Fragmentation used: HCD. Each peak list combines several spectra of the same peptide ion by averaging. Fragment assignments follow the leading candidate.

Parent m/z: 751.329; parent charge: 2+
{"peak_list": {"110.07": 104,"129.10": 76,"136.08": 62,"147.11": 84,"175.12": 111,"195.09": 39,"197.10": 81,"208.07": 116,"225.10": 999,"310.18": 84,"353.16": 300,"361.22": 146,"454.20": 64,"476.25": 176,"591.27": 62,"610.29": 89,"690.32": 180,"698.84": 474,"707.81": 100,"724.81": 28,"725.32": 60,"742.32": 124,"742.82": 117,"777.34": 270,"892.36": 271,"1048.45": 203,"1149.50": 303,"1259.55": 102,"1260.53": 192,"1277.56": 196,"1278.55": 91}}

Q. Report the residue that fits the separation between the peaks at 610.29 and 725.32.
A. Taking the difference yields 115.03, in agreement with asparagine (N) with deamidation, residue mass 115.03.

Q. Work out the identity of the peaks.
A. {"175.12": "y1 +R", "361.22": "y3 +SV", "476.25": "y4 +N[Deamidated]", "591.27": "y5 +N[Deamidated]", "777.34": "y7 +GE", "892.36": "y8 +N[Deamidated]", "1048.45": "y10 +GV", "1149.50": "y11 +T", "1277.56": "y12 +Q", "707.81": "y13^2+ +H", "225.10": "b2 +SH", "353.16": "b3 +Q", "454.20": "b4 +T", "610.29": "b6 +GV", "725.32": "b7 +N[Deamidated]", "1259.55": "y12-18", "1260.53": "y12-17", "197.10": "a2", "742.32": "parent-18^2+", "742.82": "parent-17^2+", "110.07": "imm(H)", "1278.55": "y12 isotope"}

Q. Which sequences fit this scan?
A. SHQTGVN[Deamidated]GEN[Deamidated]N[Deamidated]SVR - very strong

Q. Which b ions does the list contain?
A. b2, b3, b4, b6 and b7.

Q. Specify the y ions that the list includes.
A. y1, y3, y4, y5, y7, y8, y10, y11, y12 and y13.

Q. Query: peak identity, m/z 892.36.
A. The annotation at m/z 892.36 is y8, which stands for the last 8 residues (NGENNSVR), charge 1+.

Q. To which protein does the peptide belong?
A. Antigen 43 (flu, P39180), residues 732 to 745.